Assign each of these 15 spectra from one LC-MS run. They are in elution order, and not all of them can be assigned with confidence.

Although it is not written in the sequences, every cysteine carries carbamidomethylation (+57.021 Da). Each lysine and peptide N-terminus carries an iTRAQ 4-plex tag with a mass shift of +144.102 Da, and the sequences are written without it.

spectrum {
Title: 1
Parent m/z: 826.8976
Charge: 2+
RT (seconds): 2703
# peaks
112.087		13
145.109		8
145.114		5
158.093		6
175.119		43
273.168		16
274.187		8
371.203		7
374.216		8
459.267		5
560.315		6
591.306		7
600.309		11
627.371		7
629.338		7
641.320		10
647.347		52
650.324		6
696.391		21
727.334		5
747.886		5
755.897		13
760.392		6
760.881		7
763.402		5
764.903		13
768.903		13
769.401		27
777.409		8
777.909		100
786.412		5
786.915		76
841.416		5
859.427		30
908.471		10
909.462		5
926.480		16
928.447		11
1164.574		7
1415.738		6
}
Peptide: QTPRS[Phospho]PDSTANVR (98%)
PTMs: phosphorylation on S5
Precursor error: +0.3 ppm
Explained intensity: 61%
Bond coverage: 9 of 12
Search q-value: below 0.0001
Measured neutral mass: 1651.781 Da
Stretches of unproven order: P3-R4, P6-D7, A10-N11
Ion assignments:
| m/z | ion |
|---|---|
| 112.087 | imm R-NH3 |
| 145.109 | tag ion |
| 158.093 | y1-NH3 |
| 175.119 | y1 |
| 273.168 | b1 |
| 274.187 | y2 |
| 371.203 | y3-NH3 |
| 374.216 | b2 |
| 459.267 | y4 |
| 560.315 | y5 |
| 591.306 | y11-H3PO4++ |
| 627.371 | b4 |
| 629.338 | y6-H2O |
| 641.320 | b11-H3PO4++ |
| 647.347 | y6 |
| 696.391 | b5-H3PO4 |
| 777.909 | prec-H3PO4++ |
| 841.416 | y8-H2O |
| 859.427 | y8 |
| 908.471 | b7-H3PO4 |
| 928.447 | y9-H3PO4 |

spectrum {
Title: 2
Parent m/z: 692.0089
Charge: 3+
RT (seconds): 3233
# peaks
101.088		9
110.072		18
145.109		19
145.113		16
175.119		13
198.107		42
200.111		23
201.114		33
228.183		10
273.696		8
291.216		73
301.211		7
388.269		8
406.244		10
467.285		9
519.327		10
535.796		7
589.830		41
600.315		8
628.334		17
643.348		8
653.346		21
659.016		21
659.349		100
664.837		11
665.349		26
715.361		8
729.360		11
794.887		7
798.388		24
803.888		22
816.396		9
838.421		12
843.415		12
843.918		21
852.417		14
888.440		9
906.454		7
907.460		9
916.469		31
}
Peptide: RPS[Phospho]ESDKEEELDK (75%); alternatively RPSES[Phospho]DKEEELDK (25%)
Measured neutral mass: 2073.005 Da
Ion assignments (best match):
| m/z | ion |
|---|---|
| 145.109 | tag ion |
| 291.216 | y1 |
| 301.211 | b1 |
| 406.244 | y2 |
| 467.285 | b3-H3PO4 |
| 519.327 | y3 |
| 535.796 | b7-H3PO4++ |
| 589.830 | y7++ |
| 600.315 | b8-H3PO4++ |
| 659.349 | prec-H3PO4+++ |
| 664.837 | b9-H3PO4++ |
| 729.360 | b10-H3PO4++ |
| 798.388 | b6-H3PO4 |
| 838.421 | y12-H3PO4++ |
| 843.415 | b12-H3PO4++ |
| 843.918 | b12-H3PO4++ isotope |
| 888.440 | y6-H2O |
| 906.454 | y6 |

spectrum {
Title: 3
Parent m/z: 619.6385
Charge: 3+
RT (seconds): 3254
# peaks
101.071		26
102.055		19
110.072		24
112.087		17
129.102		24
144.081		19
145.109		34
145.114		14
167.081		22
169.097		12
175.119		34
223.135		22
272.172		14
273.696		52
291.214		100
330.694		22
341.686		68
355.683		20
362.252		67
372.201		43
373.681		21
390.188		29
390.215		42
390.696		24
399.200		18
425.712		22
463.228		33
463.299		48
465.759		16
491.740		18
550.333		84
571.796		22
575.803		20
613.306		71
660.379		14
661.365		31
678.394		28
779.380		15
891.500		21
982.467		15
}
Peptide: TGSPGS[Phospho]PSAGGVQSTAK (95%)
PTMs: phosphorylation on S6
Precursor error: +0.9 ppm
Explained intensity: 52%
Bond coverage: 7 of 16
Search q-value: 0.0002
Measured neutral mass: 1855.894 Da
Stretches of unproven order: T1-S3, P4-A9, G10-V12
Ion assignments:
| m/z | ion |
|---|---|
| 101.071 | imm Q |
| 145.109 | tag ion |
| 291.214 | y1 |
| 330.694 | y5-H2O++ |
| 362.252 | y2 |
| 372.201 | b3-H2O |
| 390.215 | b3 |
| 463.299 | y3 |
| 550.333 | y4 |
| 613.306 | b6-H3PO4 |
| 660.379 | y5-H2O |
| 661.365 | y5-NH3 |
| 678.394 | y5 |
| 891.500 | y8 |
| 982.467 | b11-H3PO4 |

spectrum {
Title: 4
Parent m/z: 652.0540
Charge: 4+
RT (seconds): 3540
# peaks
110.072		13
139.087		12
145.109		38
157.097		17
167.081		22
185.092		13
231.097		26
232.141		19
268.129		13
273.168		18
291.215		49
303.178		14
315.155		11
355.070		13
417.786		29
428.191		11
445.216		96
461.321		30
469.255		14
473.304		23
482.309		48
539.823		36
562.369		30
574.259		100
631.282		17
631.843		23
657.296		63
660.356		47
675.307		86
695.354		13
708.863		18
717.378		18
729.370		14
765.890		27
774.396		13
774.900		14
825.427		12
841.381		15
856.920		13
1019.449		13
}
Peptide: QGDETPSTNNGS[Phospho]DDEKTGLK (98%)
PTMs: phosphorylation on S12
Precursor error: -1.9 ppm
Explained intensity: 79%
Bond coverage: 10 of 19
Measured neutral mass: 2604.187 Da
Stretches of unproven order: G2-D3, P6-D13, G18-L19
Ion assignments:
| m/z | ion |
|---|---|
| 145.109 | tag ion |
| 157.097 | internal PS-CO |
| 167.081 | internal PS-H2O |
| 185.092 | internal PS |
| 231.097 | internal ET |
| 273.168 | b1 |
| 291.215 | y1 |
| 417.786 | y5++ |
| 428.191 | b3-NH3 |
| 445.216 | b3 |
| 461.321 | y3 |
| 473.304 | y6-H2O++ |
| 482.309 | y6++ |
| 539.823 | y7++ |
| 562.369 | y4 |
| 574.259 | b4 |
| 631.843 | y9-H3PO4++ |
| 657.296 | b5-H2O |
| 660.356 | y10-H3PO4++ |
| 675.307 | b5 |
| 717.378 | y11-H3PO4++ |
| 774.396 | y12-H3PO4++ |
| 774.900 | y12-H3PO4++ isotope |
| 841.381 | b7-H2O |

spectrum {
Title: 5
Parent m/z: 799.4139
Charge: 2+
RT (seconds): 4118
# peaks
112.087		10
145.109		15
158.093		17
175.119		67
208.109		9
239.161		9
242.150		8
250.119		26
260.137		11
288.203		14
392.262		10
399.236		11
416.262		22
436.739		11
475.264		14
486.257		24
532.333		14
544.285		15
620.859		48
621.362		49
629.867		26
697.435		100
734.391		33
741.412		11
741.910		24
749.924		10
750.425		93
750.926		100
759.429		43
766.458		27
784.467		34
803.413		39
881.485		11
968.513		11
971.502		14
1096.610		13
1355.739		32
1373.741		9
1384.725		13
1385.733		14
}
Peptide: DKSDS[Phospho]PAIQLR (99%)
PTMs: phosphorylation on S5
Precursor error: +1.0 ppm
Explained intensity: 71%
Bond coverage: 7 of 10
Measured neutral mass: 1596.813 Da
Stretches of unproven order: S3-D4, P6-I8
Ion assignments:
| m/z | ion |
|---|---|
| 112.087 | imm R-NH3 |
| 145.109 | tag ion |
| 158.093 | y1-NH3 |
| 175.119 | y1 |
| 242.150 | internal IQ |
| 260.137 | b1 |
| 288.203 | y2 |
| 399.236 | y3-NH3 |
| 416.262 | y3 |
| 475.264 | internal KSD |
| 486.257 | b7-H3PO4++ |
| 532.333 | b2 |
| 620.859 | y10-H3PO4++ |
| 621.362 | y10-H3PO4++ isotope |
| 697.435 | y6 |
| 734.391 | b4 |
| 750.425 | prec-H3PO4++ |
| 750.926 | prec-H3PO4++ isotope |
| 766.458 | y7-H3PO4 |
| 803.413 | b5-H3PO4 |
| 881.485 | y8-H3PO4 |
| 968.513 | y9-H3PO4 |
| 971.502 | b7-H3PO4 |

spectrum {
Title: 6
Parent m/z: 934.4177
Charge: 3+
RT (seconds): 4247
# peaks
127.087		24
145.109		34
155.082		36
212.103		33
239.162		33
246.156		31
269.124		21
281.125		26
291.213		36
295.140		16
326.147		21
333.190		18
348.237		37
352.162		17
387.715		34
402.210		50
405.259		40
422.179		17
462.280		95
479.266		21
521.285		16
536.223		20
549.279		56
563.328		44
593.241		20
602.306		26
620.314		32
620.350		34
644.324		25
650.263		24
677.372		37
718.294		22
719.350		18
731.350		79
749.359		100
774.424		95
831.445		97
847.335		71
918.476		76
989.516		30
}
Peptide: TSS[Phospho]FAEPGGGGGGGGGGPGGSASGPGGTGGGK (90%); alternatively TS[Phospho]SFAEPGGGGGGGGGGPGGSASGPGGTGGGK (5%)
PTMs: phosphorylation on S3
Precursor error: +0.7 ppm
Explained intensity: 79%
Bond coverage: 16 of 31
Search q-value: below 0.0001
Measured neutral mass: 2800.231 Da
Stretches of unproven order: S3-A5, P7-G17, P18-S21
Ion assignments (best match):
| m/z | ion |
|---|---|
| 127.087 | internal PG-CO |
| 145.109 | tag ion |
| 155.082 | internal PG |
| 212.103 | internal PGG |
| 246.156 | b1 |
| 269.124 | internal PGGG |
| 291.213 | y1 |
| 326.147 | internal PGGGG |
| 333.190 | b2 |
| 348.237 | y2 |
| 387.715 | y8++ |
| 402.210 | b3-H3PO4 |
| 405.259 | y3 |
| 462.280 | y4 |
| 549.279 | b4-H3PO4 |
| 563.328 | y5 |
| 620.314 | b5-H3PO4 |
| 620.350 | y6 |
| 644.324 | y15++ |
| 677.372 | y7 |
| 718.294 | b5 |
| 749.359 | b6-H3PO4 |
| 774.424 | y8 |
| 831.445 | y9 |
| 847.335 | b6 |
| 918.476 | y10 |
| 989.516 | y11 |

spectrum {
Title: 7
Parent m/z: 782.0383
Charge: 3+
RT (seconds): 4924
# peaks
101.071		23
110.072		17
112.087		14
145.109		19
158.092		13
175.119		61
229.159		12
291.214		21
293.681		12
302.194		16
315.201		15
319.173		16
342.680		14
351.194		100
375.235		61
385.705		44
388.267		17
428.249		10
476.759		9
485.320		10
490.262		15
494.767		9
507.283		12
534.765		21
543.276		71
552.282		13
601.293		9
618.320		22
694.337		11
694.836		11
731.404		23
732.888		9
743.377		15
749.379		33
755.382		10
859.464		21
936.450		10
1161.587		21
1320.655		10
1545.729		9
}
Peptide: RREDS[Phospho]LSDSSQQLQDSLR (80%); alternatively RREDSLS[Phospho]DSSQQLQDSLR (10%); alternatively RREDSLSDS[Phospho]SQQLQDSLR (5%)
Measured neutral mass: 2343.093 Da
Ion assignments (best match):
| m/z | ion |
|---|---|
| 101.071 | imm Q |
| 112.087 | imm R-NH3 |
| 145.109 | tag ion |
| 158.092 | y1-NH3 |
| 175.119 | y1 |
| 229.159 | b2++ |
| 293.681 | b3++ |
| 342.680 | b4-NH3++ |
| 351.194 | b4++ |
| 375.235 | y3 |
| 385.705 | b5-H3PO4++ |
| 490.262 | y4 |
| 543.276 | b8-H3PO4++ |
| 601.293 | y5-NH3 |
| 618.320 | y5 |
| 694.337 | b11-H3PO4++ |
| 694.836 | b11-H3PO4++ isotope |
| 731.404 | y6 |
| 749.379 | prec-H3PO4+++ |
| 859.464 | y7 |
| 936.450 | b15-H3PO4++ |
| 1161.587 | y10 |

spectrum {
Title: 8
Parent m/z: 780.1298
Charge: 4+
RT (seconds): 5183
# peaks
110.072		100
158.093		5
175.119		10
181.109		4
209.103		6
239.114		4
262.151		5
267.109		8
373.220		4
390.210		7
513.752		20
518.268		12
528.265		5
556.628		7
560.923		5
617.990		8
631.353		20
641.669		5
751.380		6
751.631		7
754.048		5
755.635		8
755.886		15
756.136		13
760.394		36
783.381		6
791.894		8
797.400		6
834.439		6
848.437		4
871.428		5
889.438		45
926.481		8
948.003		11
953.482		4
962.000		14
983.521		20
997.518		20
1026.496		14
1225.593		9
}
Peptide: LDNARQS[Phospho]AERNSNLVGAAHEELQQSR (55%); alternatively LDNARQSAERNS[Phospho]NLVGAAHEELQQSR (45%)
Measured neutral mass: 3116.490 Da
Ion assignments (best match):
| m/z | ion |
|---|---|
| 110.072 | imm H |
| 158.093 | y1-NH3 |
| 175.119 | y1 |
| 181.109 | internal AH-CO |
| 209.103 | internal AH |
| 239.114 | internal HE-CO |
| 262.151 | y2 |
| 267.109 | internal HE |
| 373.220 | b2 |
| 390.210 | y3 |
| 513.752 | y8++ |
| 518.268 | y4 |
| 560.923 | b13+++ |
| 631.353 | y5 |
| 755.635 | prec-H3PO4++++ |
| 755.886 | prec-H3PO4++++ isotope |
| 756.136 | prec-H3PO4++++ 2nd isotope |
| 760.394 | y6 |
| 791.894 | b13-H3PO4++ |
| 848.437 | b14-H3PO4++ |
| 871.428 | y7-H2O |
| 889.438 | y7 |
| 926.481 | b16-H3PO4++ |
| 962.000 | b17-H3PO4++ |
| 997.518 | b18-H3PO4++ |
| 1026.496 | y8 |
| 1225.593 | y11 |

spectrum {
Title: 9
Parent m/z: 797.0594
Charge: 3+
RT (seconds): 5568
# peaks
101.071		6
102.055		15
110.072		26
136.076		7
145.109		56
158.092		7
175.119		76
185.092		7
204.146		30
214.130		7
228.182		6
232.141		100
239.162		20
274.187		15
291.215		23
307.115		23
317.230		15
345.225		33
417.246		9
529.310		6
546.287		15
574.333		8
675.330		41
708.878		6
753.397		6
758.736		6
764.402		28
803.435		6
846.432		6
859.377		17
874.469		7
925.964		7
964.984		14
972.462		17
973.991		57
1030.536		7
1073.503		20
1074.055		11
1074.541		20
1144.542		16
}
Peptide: SLPSASTSKATIS[Phospho]DEEIER (99%)
PTMs: phosphorylation on S13
Precursor error: -4.2 ppm
Explained intensity: 74%
Bond coverage: 8 of 18
Measured neutral mass: 2388.156 Da
Stretches of unproven order: P3-S4, A5-K9, A10-D14, I17-E18
Ion assignments:
| m/z | ion |
|---|---|
| 102.055 | imm E |
| 145.109 | tag ion |
| 158.092 | y1-NH3 |
| 175.119 | y1 |
| 185.092 | internal PS |
| 204.146 | a1 |
| 232.141 | b1 |
| 317.230 | a2 |
| 345.225 | b2 |
| 417.246 | y3 |
| 529.310 | b4 |
| 546.287 | y4 |
| 574.333 | b9++ |
| 675.330 | y5 |
| 708.878 | y11-H3PO4++ |
| 764.402 | prec-H3PO4+++ |
| 846.432 | y14-H3PO4++ |
| 859.377 | y7-H3PO4 |
| 972.462 | y8-H3PO4 |
| 973.991 | y17-H3PO4++ |
| 1030.536 | y18-H3PO4++ |
| 1073.503 | y9-H3PO4 |
| 1144.542 | y10-H3PO4 |

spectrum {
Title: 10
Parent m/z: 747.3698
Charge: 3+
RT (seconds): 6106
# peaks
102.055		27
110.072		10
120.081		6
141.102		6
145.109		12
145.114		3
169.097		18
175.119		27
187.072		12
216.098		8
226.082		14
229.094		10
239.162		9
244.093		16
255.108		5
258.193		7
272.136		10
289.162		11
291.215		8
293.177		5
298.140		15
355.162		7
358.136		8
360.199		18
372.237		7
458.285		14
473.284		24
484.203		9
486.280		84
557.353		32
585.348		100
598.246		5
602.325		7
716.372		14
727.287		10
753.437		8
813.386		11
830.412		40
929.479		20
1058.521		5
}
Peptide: INNVPAEGENEVNNELANR (99%)
PTMs: only the fixed ones
Precursor error: -3.4 ppm
Explained intensity: 92%
Bond coverage: 14 of 18
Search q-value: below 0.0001
Measured neutral mass: 2239.088 Da
Stretches of unproven order: P5-A6, E7-N10
Ion assignments:
| m/z | ion |
|---|---|
| 102.055 | imm E |
| 141.102 | internal PA-CO |
| 145.109 | tag ion |
| 169.097 | internal PA |
| 175.119 | y1 |
| 187.072 | internal EG |
| 216.098 | internal EN-CO |
| 226.082 | internal EN-H2O |
| 229.094 | internal NN |
| 244.093 | internal EN |
| 258.193 | b1 |
| 272.136 | y2-NH3 |
| 289.162 | y2 |
| 298.140 | internal PAE |
| 355.162 | internal PAEG |
| 358.136 | internal NNE |
| 360.199 | y3 |
| 372.237 | b2 |
| 458.285 | a3 |
| 473.284 | y4 |
| 484.203 | internal PAEGE |
| 486.280 | b3 |
| 557.353 | a4 |
| 585.348 | b4 |
| 598.246 | internal PAEGEN |
| 602.325 | y5 |
| 716.372 | y6 |
| 753.437 | b6 |
| 813.386 | y7-NH3 |
| 830.412 | y7 |
| 929.479 | y8 |
| 1058.521 | y9 |

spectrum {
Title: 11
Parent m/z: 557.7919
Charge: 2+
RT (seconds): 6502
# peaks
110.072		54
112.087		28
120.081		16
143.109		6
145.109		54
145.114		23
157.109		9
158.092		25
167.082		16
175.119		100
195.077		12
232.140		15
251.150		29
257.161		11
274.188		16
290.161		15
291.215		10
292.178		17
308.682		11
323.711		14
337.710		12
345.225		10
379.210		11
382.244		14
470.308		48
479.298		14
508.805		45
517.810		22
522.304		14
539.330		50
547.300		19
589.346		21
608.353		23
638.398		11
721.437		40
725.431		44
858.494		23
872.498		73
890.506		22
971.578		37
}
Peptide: FSVS[Phospho]PVVR (99%)
PTMs: phosphorylation on S4
Precursor error: -1.2 ppm
Explained intensity: 49%
Bond coverage: 5 of 7
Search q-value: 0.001
Measured neutral mass: 1113.569 Da
Stretches of unproven order: V3-S4, P5-V6
Ion assignments:
| m/z | ion |
|---|---|
| 112.087 | imm R-NH3 |
| 120.081 | imm F |
| 145.109 | tag ion |
| 157.109 | y1-H2O |
| 158.092 | y1-NH3 |
| 175.119 | y1 |
| 257.161 | y2-NH3 |
| 274.188 | y2 |
| 292.178 | b1 |
| 379.210 | b2 |
| 470.308 | y4 |
| 508.805 | prec-H3PO4++ |
| 539.330 | y5-H3PO4 |
| 547.300 | b4-H3PO4 |
| 638.398 | y6-H3PO4 |
| 725.431 | y7-H3PO4 |

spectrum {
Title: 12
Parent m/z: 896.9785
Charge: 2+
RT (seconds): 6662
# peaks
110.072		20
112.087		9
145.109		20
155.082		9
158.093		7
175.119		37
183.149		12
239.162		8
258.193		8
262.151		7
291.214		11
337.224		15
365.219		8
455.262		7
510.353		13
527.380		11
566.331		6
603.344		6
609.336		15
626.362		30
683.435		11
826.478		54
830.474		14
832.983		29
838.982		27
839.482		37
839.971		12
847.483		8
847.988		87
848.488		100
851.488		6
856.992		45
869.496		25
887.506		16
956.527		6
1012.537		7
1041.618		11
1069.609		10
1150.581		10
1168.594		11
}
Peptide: LLRSS[Phospho]ADSLPGPISR (75%); alternatively LLRS[Phospho]SADSLPGPISR (20%)
Measured neutral mass: 1791.942 Da
Ion assignments (best match):
| m/z | ion |
|---|---|
| 112.087 | imm R-NH3 |
| 145.109 | tag ion |
| 155.082 | internal PG |
| 158.093 | y1-NH3 |
| 175.119 | y1 |
| 258.193 | b1 |
| 262.151 | y2 |
| 365.219 | internal LPGP |
| 455.262 | y4-NH3 |
| 510.353 | b3-NH3 |
| 527.380 | b3 |
| 609.336 | y6-NH3 |
| 626.362 | y6 |
| 683.435 | b5-H3PO4 |
| 826.478 | y8 |
| 847.988 | prec-H3PO4++ |
| 848.488 | prec-H3PO4++ isotope |
| 869.496 | b7-H3PO4 |
| 956.527 | b8-H3PO4 |
| 1012.537 | y10 |
| 1069.609 | b9-H3PO4 |
| 1168.594 | y12-H3PO4 |

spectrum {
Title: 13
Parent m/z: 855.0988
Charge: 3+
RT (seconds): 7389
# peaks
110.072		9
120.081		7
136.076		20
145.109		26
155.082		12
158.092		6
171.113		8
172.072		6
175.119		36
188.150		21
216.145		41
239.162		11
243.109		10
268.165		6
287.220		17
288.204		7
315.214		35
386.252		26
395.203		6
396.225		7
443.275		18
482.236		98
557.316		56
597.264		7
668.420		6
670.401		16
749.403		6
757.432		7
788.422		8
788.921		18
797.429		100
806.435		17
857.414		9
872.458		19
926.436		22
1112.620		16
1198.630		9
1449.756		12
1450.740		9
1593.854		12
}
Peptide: AVAGNISDPGLQKS[Phospho]FLDSGYR (99%)
PTMs: phosphorylation on S14
Precursor error: +0.9 ppm
Explained intensity: 86%
Bond coverage: 13 of 20
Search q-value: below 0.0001
Measured neutral mass: 2562.275 Da
Stretches of unproven order: P9-S14, F15-L16, G19-Y20
Ion assignments:
| m/z | ion |
|---|---|
| 120.081 | imm F |
| 136.076 | imm Y |
| 145.109 | tag ion |
| 155.082 | internal PG |
| 158.092 | y1-NH3 |
| 171.113 | internal VA |
| 172.072 | internal GN |
| 175.119 | y1 |
| 188.150 | a1 |
| 216.145 | b1 |
| 243.109 | internal AGN |
| 268.165 | internal PGL |
| 287.220 | a2 |
| 315.214 | b2 |
| 386.252 | b3 |
| 395.203 | y3 |
| 396.225 | internal PGLQ |
| 443.275 | b4 |
| 482.236 | y4 |
| 557.316 | b5 |
| 597.264 | y5 |
| 668.420 | internal PGLQK |
| 670.401 | b6 |
| 757.432 | b7 |
| 797.429 | y13-H3PO4++ |
| 857.414 | y7 |
| 872.458 | b8 |
| 926.436 | y8-H3PO4 |
| 1198.630 | y9-H3PO4 |
| 1593.854 | y13-H3PO4 |

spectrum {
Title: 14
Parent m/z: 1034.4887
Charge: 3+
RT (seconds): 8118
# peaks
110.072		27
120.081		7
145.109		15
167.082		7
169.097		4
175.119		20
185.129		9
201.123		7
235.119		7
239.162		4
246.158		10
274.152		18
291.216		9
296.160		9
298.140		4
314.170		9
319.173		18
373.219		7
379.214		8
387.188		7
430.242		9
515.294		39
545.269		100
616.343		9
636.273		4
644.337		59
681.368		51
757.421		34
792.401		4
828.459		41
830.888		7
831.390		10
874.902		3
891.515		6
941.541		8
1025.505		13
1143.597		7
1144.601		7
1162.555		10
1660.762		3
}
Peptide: EVGDVIALSDISPSGAADHSQEPS[Phospho]PVGSR (99%)
PTMs: phosphorylation on S24
Precursor error: -0.9 ppm
Explained intensity: 87%
Bond coverage: 12 of 28
Measured neutral mass: 3100.444 Da
Stretches of unproven order: S9-D10, I11-S24, P25-V26, G27-S28
Ion assignments:
| m/z | ion |
|---|---|
| 110.072 | imm H |
| 145.109 | tag ion |
| 175.119 | y1 |
| 185.129 | internal IA |
| 201.123 | internal LS |
| 246.158 | a1 |
| 274.152 | b1 |
| 319.173 | y3 |
| 373.219 | b2 |
| 387.188 | internal ALSD |
| 430.242 | b3 |
| 515.294 | y5 |
| 545.269 | b4 |
| 616.343 | a5 |
| 644.337 | b5 |
| 681.368 | y7-H3PO4 |
| 757.421 | b6 |
| 828.459 | b7 |
| 830.888 | y17-H3PO4++ |
| 831.390 | y17-H3PO4++ isotope |
| 941.541 | b8 |
| 1025.505 | y10-H3PO4 |
| 1143.597 | b10 |
| 1144.601 | b10 isotope |
| 1162.555 | y11-H3PO4 |
| 1660.762 | y17-H3PO4 |

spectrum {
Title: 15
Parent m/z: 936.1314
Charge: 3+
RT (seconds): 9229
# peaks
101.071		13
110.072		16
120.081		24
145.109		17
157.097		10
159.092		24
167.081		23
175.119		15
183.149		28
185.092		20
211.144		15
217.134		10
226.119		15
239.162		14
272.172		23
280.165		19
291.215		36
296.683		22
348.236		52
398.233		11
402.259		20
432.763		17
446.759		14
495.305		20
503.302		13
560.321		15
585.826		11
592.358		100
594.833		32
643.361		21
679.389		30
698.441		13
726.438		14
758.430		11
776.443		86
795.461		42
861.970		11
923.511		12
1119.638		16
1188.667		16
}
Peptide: TRPGAVS[Phospho]PLNS[Phospho]PLSTTFPSPFGK (40%); alternatively TRPGAVS[Phospho]PLNSPLS[Phospho]TTFPSPFGK (30%); alternatively TRPGAVS[Phospho]PLNSPLSTT[Phospho]FPSPFGK (15%); alternatively TRPGAVS[Phospho]PLNSPLST[Phospho]TFPSPFGK (15%)
Measured neutral mass: 2805.372 Da
Ion assignments (best match):
| m/z | ion |
|---|---|
| 120.081 | imm F |
| 145.109 | tag ion |
| 157.097 | internal PS-CO |
| 167.081 | internal PS-H2O |
| 183.149 | internal PL-CO |
| 185.092 | internal PS |
| 211.144 | internal PL |
| 226.119 | internal PGA |
| 291.215 | y1 |
| 296.683 | y4++ |
| 348.236 | y2 |
| 398.233 | b7-H3PO4++ |
| 402.259 | b2 |
| 446.759 | b8-H3PO4++ |
| 495.305 | y3 |
| 503.302 | b9-H3PO4++ |
| 560.321 | b10-H3PO4++ |
| 592.358 | y4 |
| 679.389 | y5 |
| 698.441 | a6 |
| 726.438 | b6 |
| 758.430 | y6-H2O |
| 776.443 | y6 |
| 795.461 | b7-H3PO4 |
| 923.511 | y7 |
| 1119.638 | b10-H3PO4 |

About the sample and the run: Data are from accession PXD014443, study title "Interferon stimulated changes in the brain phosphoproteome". organism=Mus musculus. Sample details: material: primary astrocytes; extract: singly phosphorylated peptides; fraction: 2. Cleavage enzyme: trypsin. Instrument used: Q Exactive.